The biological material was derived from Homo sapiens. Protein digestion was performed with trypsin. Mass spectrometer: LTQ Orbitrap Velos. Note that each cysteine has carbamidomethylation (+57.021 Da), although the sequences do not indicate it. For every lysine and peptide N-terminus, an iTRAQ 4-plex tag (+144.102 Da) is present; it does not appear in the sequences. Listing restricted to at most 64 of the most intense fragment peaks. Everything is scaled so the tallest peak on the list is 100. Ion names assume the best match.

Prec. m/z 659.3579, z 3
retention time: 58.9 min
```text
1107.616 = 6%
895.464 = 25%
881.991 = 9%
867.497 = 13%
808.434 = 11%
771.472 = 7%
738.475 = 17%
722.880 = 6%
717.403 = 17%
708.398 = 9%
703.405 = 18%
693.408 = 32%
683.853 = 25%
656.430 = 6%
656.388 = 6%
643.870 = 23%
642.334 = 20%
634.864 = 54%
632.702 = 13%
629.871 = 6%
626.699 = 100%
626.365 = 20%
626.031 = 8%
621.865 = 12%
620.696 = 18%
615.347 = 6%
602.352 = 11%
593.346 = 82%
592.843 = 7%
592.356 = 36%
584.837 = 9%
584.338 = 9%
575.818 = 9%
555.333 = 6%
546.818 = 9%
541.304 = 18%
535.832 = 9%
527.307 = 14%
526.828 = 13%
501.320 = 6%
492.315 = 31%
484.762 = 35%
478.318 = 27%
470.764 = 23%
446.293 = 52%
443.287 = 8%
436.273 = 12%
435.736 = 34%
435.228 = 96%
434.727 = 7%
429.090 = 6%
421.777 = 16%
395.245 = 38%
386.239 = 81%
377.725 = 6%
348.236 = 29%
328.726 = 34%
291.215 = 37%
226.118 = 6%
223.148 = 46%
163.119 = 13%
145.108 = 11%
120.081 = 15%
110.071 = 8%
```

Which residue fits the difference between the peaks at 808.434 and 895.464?
For a gap of 87.030, the match is serine (S), with residue mass 87.032.

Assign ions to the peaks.
291.215 y1 | 348.236 y2 | 223.148 y3^2 | 592.356 y4 | 693.408 y5 | 808.434 y6 | 895.464 y7 | 1107.616 y9 | 435.228 b4^2 | 484.762 b5^2 | 541.304 b6^2 | 642.334 b8^2 | 328.726 b3-H3PO4^2 | 771.472 b4-H3PO4 | 386.239 b4-H3PO4^2 | 492.315 b6-H3PO4^2 | 535.832 b7-H3PO4^2 | 575.818 b7-H2O^2 | 593.346 b8-H3PO4^2 | 643.870 b9-H3PO4^2 | 683.853 b9-H2O^2 | 717.403 b10-H3PO4^2 | 626.699 precursor-H3PO4^3 | 120.081 immonium F | 145.108 cleaved tag | 435.736 b4^2 13C

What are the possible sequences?
RKT[+79.9663]DVISDTFPGK [firm]

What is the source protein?
Uncharacterized protein KIAA1671 (KIAA1671, Q9BY89), residues 1177 to 1189.

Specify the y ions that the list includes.
y1, y2, y3, y4, y5, y6, y7 and y9.

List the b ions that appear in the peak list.
b4, b5, b6 and b8.